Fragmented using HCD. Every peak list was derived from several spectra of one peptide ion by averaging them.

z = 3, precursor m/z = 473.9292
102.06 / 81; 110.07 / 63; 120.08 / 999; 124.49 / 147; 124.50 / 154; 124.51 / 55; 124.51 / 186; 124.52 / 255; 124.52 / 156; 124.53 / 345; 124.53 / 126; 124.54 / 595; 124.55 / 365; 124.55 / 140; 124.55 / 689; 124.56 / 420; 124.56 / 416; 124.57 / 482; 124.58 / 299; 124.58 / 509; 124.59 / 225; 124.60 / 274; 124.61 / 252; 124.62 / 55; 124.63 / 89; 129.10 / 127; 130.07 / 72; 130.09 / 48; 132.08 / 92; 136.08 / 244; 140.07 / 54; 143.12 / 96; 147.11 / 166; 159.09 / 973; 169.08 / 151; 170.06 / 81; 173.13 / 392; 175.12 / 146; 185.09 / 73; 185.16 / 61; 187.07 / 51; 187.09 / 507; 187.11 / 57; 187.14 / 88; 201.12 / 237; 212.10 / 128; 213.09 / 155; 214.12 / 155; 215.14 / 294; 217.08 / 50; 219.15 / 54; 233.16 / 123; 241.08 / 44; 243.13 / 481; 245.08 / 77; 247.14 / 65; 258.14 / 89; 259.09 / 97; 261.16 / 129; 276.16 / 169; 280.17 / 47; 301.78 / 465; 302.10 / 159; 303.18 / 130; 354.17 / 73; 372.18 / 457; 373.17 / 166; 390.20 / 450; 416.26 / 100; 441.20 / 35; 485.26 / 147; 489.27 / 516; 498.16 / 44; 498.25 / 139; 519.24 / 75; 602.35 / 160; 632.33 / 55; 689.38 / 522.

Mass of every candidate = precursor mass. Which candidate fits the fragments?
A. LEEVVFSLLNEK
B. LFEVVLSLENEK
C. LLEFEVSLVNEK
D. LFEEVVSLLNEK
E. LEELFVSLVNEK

E, that is, LEELFVSLVNEK. Number of matched b and y ions: 5 for A, 7 for B, 7 for C, 5 for D and 10 for E.

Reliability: confident
Fragment matches:
mz,ion
120.08,F immonium
689.38,y6
489.27,y4
187.09,y3-NH3++
243.13,b2
372.18,b3
390.20,y3
215.14,a2
276.16,y2
373.17,y3-NH3
147.11,y1
602.35,y5
485.26,b4
129.10,y1-H2O
258.14,y2-H2O
102.06,E immonium
519.24,internal EELF
354.17,b3-H2O
632.33,b5
130.09,y1-NH3